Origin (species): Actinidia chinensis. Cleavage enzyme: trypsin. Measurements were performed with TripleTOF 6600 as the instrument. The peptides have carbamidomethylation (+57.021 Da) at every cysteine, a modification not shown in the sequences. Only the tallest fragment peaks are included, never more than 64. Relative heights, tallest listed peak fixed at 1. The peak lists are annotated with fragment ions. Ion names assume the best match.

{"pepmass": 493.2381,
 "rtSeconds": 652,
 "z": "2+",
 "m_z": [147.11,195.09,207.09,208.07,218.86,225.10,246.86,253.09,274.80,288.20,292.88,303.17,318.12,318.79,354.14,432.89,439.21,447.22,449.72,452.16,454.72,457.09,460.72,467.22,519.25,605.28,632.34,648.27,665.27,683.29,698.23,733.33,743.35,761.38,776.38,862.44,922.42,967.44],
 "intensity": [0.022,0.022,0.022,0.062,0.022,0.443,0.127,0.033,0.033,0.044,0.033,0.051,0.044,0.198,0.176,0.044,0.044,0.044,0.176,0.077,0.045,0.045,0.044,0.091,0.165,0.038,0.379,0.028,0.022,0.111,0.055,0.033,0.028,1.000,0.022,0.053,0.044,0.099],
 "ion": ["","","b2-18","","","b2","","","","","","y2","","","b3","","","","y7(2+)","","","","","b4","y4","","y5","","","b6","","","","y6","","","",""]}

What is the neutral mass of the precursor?
Multiplying (m/z − 1.00728) by 2 gives a neutral mass of 984.462 Da.

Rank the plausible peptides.
SHELSEQR 99%

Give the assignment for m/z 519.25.
At m/z 519.25 the ion is y4, which denotes the last 4 residues (SEQR), charge 1+.

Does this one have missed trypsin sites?
No missed sites.

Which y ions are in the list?
y2, y4, y5, y6 and y7.

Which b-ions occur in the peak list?
b2, b3, b4 and b6.